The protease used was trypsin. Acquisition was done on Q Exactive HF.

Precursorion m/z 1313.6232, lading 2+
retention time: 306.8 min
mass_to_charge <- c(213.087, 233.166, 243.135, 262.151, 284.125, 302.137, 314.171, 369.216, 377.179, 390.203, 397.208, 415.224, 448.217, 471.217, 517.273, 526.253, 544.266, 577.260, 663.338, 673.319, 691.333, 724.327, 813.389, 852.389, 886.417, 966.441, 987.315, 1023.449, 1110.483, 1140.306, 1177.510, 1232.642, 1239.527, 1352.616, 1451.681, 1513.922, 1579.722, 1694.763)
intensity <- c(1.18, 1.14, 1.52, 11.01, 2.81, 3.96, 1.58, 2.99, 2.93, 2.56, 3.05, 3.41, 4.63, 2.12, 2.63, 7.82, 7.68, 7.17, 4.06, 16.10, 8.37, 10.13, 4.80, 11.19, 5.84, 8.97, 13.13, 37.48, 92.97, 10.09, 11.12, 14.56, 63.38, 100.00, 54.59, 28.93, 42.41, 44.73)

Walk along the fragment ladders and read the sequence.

Neutral mass 2625.232 Da (precursor m/z 1313.6232, 2+).

y ladder from the C-terminus, baseline water + proton = 19.018:
y2 262.151: +243.133 = possibly D + K, or R + S
y3 377.179: +115.028 = D
y4 448.217: +71.038 = A
y5 577.260: +129.043 = E
y6 724.327: +147.067 = F
y7 852.389: +128.062 = Q
y8 966.441: +114.052 = N
y9 1023.449: +57.008 = G
y10 1110.483: +87.034 = S
y11 1239.527: +129.044 = E
y12 1352.616: +113.089 = L/I
y13 1451.681: +99.065 = V
y14 1579.722: +128.041 = Q
y15 1694.763: +115.041 = D
Step from the last y ion to MH+: 931.48 = an unassigned stretch

From a start of one proton (1.007), the b ions read from the N-terminal end:
b 302.137: +301.130 = an unassigned stretch
b 415.224: +113.087 = L/I
b 544.266: +129.042 = E
b 691.333: +147.067 = F

Given the precursor mass, the b ion at 691.333 and the y ion at 1694.763 break bonds that are 241.15 apart: possibly L/I + Q

Combined: [gap 301.130]LEF[gap 241.15]DQVLESGNQFEAD[gap 243.133]. These steps give only the mass of each gap. Each L may be isoleucine.

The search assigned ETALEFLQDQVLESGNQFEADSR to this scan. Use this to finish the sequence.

- ETA: calculated 301.127, observed 301.130
- LQ: calculated 241.143, observed 241.15
- SR: calculated 243.133, observed 243.133
Peptide mass: 2625.219 Da (calculated).

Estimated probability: 0.99
Peak labels:
y12	1352.616
y10	1110.483
y11	1239.527
y13	1451.681
y15	1694.763
y14	1579.722
y9	1023.449
b6-H2O	673.319
y7	852.389
y2	262.151
y6	724.327
y8	966.441
b6	691.333
b5-H2O	526.253
b5	544.266
y5	577.260
y4	448.217
a6	663.338
b3	302.137
b4	415.224
b4-H2O	397.208
y3	377.179
b3-H2O	284.125
int. LEF	390.203
int. ALE	314.171
int. LE	243.135
b2-H2O	213.087